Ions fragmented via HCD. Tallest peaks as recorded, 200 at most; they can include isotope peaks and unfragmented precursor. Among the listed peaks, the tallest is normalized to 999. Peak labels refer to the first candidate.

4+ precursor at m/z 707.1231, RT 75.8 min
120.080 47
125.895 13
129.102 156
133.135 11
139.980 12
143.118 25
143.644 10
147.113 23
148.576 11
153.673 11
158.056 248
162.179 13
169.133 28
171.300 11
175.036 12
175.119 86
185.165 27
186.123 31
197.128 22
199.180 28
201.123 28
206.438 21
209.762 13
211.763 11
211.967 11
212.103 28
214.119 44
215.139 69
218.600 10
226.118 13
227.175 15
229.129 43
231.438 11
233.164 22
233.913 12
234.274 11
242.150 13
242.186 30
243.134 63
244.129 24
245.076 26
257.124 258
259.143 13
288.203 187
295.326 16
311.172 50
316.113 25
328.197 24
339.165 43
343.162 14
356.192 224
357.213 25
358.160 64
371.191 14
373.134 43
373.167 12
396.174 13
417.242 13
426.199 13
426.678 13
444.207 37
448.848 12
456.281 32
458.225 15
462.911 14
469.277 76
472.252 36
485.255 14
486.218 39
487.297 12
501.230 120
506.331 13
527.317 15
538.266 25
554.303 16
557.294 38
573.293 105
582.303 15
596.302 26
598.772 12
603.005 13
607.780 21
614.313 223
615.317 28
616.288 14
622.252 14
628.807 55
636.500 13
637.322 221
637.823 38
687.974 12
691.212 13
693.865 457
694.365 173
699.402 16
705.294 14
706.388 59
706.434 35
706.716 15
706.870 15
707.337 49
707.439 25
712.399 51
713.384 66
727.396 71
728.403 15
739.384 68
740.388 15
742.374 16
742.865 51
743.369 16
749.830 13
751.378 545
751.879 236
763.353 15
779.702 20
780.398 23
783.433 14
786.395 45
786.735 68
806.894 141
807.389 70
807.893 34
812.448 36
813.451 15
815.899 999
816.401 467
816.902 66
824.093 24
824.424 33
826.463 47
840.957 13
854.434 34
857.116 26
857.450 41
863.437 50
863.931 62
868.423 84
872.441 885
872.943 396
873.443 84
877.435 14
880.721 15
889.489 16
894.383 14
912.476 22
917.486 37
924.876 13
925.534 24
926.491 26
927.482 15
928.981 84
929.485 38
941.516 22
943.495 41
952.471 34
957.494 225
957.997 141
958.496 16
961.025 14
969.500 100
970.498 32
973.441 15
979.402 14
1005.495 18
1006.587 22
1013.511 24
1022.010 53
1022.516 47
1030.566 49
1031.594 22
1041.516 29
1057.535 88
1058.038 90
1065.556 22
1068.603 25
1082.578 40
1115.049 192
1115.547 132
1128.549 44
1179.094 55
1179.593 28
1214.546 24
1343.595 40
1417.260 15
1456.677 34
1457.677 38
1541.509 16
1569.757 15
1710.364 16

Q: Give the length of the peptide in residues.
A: The peptide is 25 residues long.

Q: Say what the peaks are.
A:
  158.056 b1
  175.119 y1
  199.180 internal IL-CO
  215.139 internal LE-CO
  227.175 internal IL
  229.129 a2
  242.150 internal LQ
  242.186 internal LK
  243.134 internal LE
  244.129 internal KD
  245.076 internal ED
  257.124 b2
  288.203 y2
  316.113 internal DAE
  328.197 a3
  339.165 b3-NH3
  356.192 b3
  357.213 internal LKD
  358.160 internal LED
  371.191 internal AEGI
  373.134 internal DAEG
  417.242 y3
  444.207 internal KDAE
  456.281 internal VLKD
  462.911 y12+++
  469.277 b4
  485.255 b9++
  486.218 internal EDLQ
  554.303 y4
  573.293 y10++
  628.807 y11-NH3++
  637.322 y11++
  637.823 y11++ 13C
  693.865 y12++
  694.365 y12++ 13C
  712.399 b6
  739.384 y7
  740.388 y7 13C
  742.374 y13-H2O++
  742.865 y13-NH3++
  743.369 y13-NH3++ 13C
  751.378 y13++
  751.879 y13++ 13C
  783.433 b7
  786.395 y21+++
  786.735 y21+++ 13C
  806.894 y14-H2O++
  807.389 y14-H2O++ 13C
  807.893 y14-H2O++ 13C2
  815.899 y14++
  816.401 y14++ 13C
  816.902 y14++ 13C2
  824.093 y22+++
  824.424 y22+++ 13C
  857.116 y23+++
  857.450 y23+++ 13C
  863.437 y15-H2O++
  863.931 y15-NH3++
  872.441 y15++
  872.943 y15++ 13C
  873.443 y15++ 13C2
  912.476 b8
  928.981 y16++
  929.485 y16++ 13C
  952.471 b9-NH3
  957.494 y17++
  957.997 y17++ 13C
  958.496 y17++ 13C2
  969.500 b9
  970.498 b9 13C
  1013.511 y18-NH3++
  1022.010 y18++
  1022.516 y18++ 13C
  1041.516 y9-NH3
  1057.535 y19++
  1058.038 y19++ 13C
  1065.556 b10-NH3
  1082.578 b10
  1115.049 y20++
  1115.547 y20++ 13C
  1128.549 y10-NH3
  1179.094 y21++
  1179.593 y21++ 13C

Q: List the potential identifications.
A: (carb)-NVVLKDAEGILEDLQSYRGAGHEIR
Certainty: near certain
Could also be: none in contention